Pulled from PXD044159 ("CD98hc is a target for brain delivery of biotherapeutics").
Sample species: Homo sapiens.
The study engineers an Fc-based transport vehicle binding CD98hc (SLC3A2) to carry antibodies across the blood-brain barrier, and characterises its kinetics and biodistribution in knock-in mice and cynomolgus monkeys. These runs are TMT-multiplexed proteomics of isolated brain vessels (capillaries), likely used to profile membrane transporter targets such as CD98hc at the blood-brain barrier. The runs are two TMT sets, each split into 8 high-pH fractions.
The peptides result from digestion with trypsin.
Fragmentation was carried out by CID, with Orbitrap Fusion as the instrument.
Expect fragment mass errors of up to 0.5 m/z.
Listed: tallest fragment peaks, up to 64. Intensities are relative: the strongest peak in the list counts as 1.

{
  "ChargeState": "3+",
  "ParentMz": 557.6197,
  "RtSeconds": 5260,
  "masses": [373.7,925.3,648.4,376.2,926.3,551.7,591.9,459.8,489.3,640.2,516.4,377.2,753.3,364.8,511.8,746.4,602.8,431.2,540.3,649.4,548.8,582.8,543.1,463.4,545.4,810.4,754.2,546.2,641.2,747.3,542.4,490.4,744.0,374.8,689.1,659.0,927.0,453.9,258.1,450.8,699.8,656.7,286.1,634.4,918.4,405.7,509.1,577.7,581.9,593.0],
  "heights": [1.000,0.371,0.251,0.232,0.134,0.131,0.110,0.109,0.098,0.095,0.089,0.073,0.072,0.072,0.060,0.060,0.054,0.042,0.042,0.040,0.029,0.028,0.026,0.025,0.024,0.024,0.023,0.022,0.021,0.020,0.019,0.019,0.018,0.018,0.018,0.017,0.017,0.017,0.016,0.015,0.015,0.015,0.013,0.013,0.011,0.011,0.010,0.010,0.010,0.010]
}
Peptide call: HEELMLGDPC(cam)LK(tmt)
Probability: 0.99
Modifications: carbamidomethylation on C10 and a TMT 6/10/11-plex tag on K12; Calculated mass: 1669.8371 Da; Bonds covered: 7 of 11; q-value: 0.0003; From protein: Bifunctional glutamate/proline--tRNA ligase (EPRS1, P07814); Protein positions: 651-662; Organism: Homo sapiens
Fragment ions:
y1	376.2
y2	489.3
y4	746.4
y4^2	373.7
y5^2	431.2
y6	918.4
y6^2	459.8
y7^2	516.4
b5	640.2
b6	753.3
b7	810.4
b8	925.3
b8^2	463.4
b9^2	511.8
b10^2	591.9
b11^2	648.4
b10-H2O^2	582.8
precursor-H2O^3	551.7
y2 isotope	490.4
b5 isotope	641.2
y4 isotope	747.3
b6 isotope	754.2
b8 isotope	926.3